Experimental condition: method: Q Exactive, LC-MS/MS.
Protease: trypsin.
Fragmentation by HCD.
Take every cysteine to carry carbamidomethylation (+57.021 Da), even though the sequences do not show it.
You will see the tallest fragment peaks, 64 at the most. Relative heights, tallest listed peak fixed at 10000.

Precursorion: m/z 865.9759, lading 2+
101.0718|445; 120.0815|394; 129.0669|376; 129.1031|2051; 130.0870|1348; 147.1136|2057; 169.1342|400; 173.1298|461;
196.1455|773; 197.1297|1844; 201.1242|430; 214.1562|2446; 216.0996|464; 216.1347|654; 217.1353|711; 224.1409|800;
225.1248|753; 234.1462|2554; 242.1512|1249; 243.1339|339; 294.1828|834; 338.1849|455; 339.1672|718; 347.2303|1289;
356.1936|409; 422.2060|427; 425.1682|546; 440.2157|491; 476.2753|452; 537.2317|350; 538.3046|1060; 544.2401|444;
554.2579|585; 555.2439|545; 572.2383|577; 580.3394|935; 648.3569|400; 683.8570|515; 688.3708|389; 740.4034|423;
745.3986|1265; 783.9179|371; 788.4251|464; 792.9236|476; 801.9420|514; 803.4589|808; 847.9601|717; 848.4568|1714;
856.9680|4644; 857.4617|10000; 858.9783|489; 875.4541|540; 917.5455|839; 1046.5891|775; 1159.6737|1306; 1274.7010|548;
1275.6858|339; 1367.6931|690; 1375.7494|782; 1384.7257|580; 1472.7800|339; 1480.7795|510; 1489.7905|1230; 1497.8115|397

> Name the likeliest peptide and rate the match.
QLNTDLELRATELSK (almost certain, 99%)

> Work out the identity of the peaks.
a1+ = 101.0718, y1-H2O+ = 129.1031, y1-NH3+ = 130.0870, y1+ = 147.1136, internal-LS-CO = 173.1298, internal-LS = 201.1242, a2+ = 214.1562, internal-NT = 216.0996, y2-H2O+ = 216.1347, b2-H2O+ = 224.1409, b2-NH3+ = 225.1248, y2+ = 234.1462, b2+ = 242.1512, internal-LE = 243.1339, b3-H2O+ = 338.1849, b3-NH3+ = 339.1672, y3+ = 347.2303, b3+ = 356.1936, b4-NH3+ = 440.2157, y4+ = 476.2753, b5-H2O+ = 554.2579, b5-NH3+ = 555.2439, y10++ = 580.3394, y6+ = 648.3569, b12-H2O++ = 683.8570, b13-H2O++ = 740.4034, y13++ = 745.3986, b14-H2O++ = 783.9179, b14++ = 792.9236, y14++ = 801.9420, prec-H2O++ = 856.9680, prec-NH3++ = 857.4617, y8+ = 917.5455, y9+ = 1046.5891, y10+ = 1159.6737, y11+ = 1274.7010, b12-NH3+ = 1367.6931, y12+ = 1375.7494, b12+ = 1384.7257, b13-NH3+ = 1480.7795, y13+ = 1489.7905

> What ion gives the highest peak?
m/z 857.4617 is labelled prec-NH3++, which refers to the whole peptide after loss of ammonia.